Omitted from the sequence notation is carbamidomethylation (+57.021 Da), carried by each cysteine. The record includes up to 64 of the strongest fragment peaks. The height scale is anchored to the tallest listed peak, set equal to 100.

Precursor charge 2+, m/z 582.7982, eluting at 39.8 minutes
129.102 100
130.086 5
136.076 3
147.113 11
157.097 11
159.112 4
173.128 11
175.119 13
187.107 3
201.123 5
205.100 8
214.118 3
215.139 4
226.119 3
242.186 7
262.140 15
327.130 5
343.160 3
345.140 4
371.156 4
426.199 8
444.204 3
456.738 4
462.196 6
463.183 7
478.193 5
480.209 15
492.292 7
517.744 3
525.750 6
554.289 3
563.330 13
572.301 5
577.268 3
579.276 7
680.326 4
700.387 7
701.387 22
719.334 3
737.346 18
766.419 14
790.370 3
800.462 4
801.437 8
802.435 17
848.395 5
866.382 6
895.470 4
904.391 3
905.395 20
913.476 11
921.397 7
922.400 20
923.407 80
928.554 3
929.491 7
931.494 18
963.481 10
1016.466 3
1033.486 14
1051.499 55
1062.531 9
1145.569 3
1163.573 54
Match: IKGEGTVW(diox)DK [fairly confident]
Mods: dioxidation on W8 | Formula: C51H81N13O18 | Error: -0.3 ppm | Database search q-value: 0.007
Peak identities: y1-H2O at 129.102 | y1-NH3 at 130.086 | y1 at 147.113 | b2 at 242.186 | y2 at 262.140 | GEGT internal at 345.140 | y3-H2O at 462.196 | y3-NH3 at 463.183 | y3 at 480.209 | y9-NH3^2+ at 517.744 | y4 at 579.276 | y5 at 680.326 | y6-H2O at 719.334 | y6 at 737.346 | y7 at 866.382 | y8-H2O at 905.395 | y8 at 923.407 | y9-H2O at 1033.486 | y9 at 1051.499

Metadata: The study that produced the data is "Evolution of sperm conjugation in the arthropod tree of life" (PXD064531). The sample: organism: Cuerna striata; material: spermatostyles (pooled from several males); extract: SDS-PAGE gel slice, in-gel tryptic digest; fraction: gel slice 2. The protease here was trypsin. Recorded on Orbitrap Fusion Lumos.